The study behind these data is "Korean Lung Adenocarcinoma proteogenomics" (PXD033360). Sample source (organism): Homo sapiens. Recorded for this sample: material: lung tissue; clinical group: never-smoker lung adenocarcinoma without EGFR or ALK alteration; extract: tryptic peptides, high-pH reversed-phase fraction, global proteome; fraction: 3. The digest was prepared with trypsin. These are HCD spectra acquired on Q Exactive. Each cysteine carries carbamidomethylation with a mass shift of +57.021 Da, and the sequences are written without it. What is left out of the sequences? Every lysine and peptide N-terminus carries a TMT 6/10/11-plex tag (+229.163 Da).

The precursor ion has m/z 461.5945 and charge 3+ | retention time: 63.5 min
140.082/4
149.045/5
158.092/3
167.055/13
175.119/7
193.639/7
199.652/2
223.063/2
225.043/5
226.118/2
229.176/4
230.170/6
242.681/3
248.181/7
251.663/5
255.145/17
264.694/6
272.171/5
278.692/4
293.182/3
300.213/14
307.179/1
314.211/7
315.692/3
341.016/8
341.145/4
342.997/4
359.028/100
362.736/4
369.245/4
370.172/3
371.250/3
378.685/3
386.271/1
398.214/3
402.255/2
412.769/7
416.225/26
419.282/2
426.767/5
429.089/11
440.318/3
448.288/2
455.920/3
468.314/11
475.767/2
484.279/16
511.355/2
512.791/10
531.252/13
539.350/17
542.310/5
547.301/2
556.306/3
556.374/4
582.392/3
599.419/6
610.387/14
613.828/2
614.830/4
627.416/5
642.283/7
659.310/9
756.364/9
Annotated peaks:
* 175.119 = y1 +R
* 272.171 = y2 +P
* 416.225 = y4 +GS
* 531.252 = y5 +D
* 659.310 = y6 +Q
* 756.364 = y7 +P
* 378.685 = y7++
* 386.271 = b1 +R
* 193.639 = b1++
* 556.374 = b3 +VA
* 278.692 = b3++
* 627.416 = b4 +A
* 314.211 = b4++
* 362.736 = b5++ +P
* 426.767 = b6++ +Q
* 484.279 = b7++ +D
* 512.791 = b8++ +G
* 556.306 = b9++ +S
* 158.092 = y1-NH3
* 255.145 = y2-NH3
* 398.214 = y4-H2O
* 642.283 = y6-NH3
* 370.172 = y7-NH3++
* 468.314 = b2-NH3
* 539.350 = b3-NH3
* 610.387 = b4-NH3
* 475.767 = b7-NH3++
* 547.301 = b9-H2O++
* 599.419 = a4
* 455.920 = precursor-NH3+++
* 226.118 = PQ internal
* 341.145 = PQD internal
* 230.170 = whole tag
Suggested sequence: RVAAPQDGSPR
Conf.: 0.99
Mods: only the fixed ones
Formula: C55[13C]4H100N19[15N]O18
Monoisotopic mass: 1381.7629 Da
Mass error: -0.9 ppm
Explained intensity: 50%
Bonds covered: 9 of 10
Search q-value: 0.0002
Source protein: Steroid receptor RNA activator 1 (SRA1, Q9HD15)
Position in protein: 40-50
Measured neutral mass: 1381.762 Da
Order not shown by the fragments: V2-A3